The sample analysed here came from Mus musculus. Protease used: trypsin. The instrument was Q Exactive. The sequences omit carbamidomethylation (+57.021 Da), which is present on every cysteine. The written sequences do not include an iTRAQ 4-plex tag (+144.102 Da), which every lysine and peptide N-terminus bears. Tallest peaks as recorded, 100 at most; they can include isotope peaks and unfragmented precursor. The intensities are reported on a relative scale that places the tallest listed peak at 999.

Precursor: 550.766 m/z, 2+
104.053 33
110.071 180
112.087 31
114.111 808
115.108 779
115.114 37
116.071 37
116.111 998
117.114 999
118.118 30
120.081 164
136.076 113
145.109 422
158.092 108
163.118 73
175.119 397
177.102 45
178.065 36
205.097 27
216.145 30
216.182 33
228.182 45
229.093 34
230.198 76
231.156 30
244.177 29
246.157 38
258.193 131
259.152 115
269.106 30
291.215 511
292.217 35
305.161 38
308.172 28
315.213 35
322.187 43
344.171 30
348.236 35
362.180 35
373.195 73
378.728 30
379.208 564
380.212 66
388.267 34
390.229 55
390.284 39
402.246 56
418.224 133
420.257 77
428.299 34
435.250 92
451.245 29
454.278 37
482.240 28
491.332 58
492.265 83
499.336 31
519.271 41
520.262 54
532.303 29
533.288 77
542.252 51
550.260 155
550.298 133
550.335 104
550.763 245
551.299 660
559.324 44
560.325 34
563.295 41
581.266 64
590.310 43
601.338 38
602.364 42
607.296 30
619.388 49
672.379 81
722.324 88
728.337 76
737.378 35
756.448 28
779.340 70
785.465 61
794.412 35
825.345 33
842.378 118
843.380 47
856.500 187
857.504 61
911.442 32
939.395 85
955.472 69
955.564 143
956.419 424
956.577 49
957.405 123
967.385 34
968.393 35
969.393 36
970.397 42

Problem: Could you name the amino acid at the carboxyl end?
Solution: Arginine [R].

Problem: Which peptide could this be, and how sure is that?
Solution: NNFSDGFR, high

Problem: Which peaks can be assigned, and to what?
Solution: 175.119 -> y1 +R; 322.187 -> y2 +F; 379.208 -> y3 +G; 581.266 -> y5 +SD; 728.337 -> y6 +F; 842.378 -> y7 +N; 259.152 -> b1 +N; 373.195 -> b2 +N; 520.262 -> b3 +F; 607.296 -> b4 +S; 722.324 -> b5 +D; 779.340 -> b6 +G; 158.092 -> y1-NH3; 305.161 -> y2-NH3; 362.180 -> y3-NH3; 825.345 -> y7-NH3; 231.156 -> a1; 492.265 -> a3; 542.252 -> parent-NH3++; 550.763 -> parent++; 112.087 -> immonium R-NH3; 120.081 -> immonium F; 145.109 -> tag ion; 114.111 -> reporter ion; 115.108 -> reporter ion; 115.114 -> reporter ion; 116.111 -> reporter ion; 117.114 -> reporter ion; 118.118 -> reporter ion isotope; 380.212 -> y3 isotope; 843.380 -> y7 isotope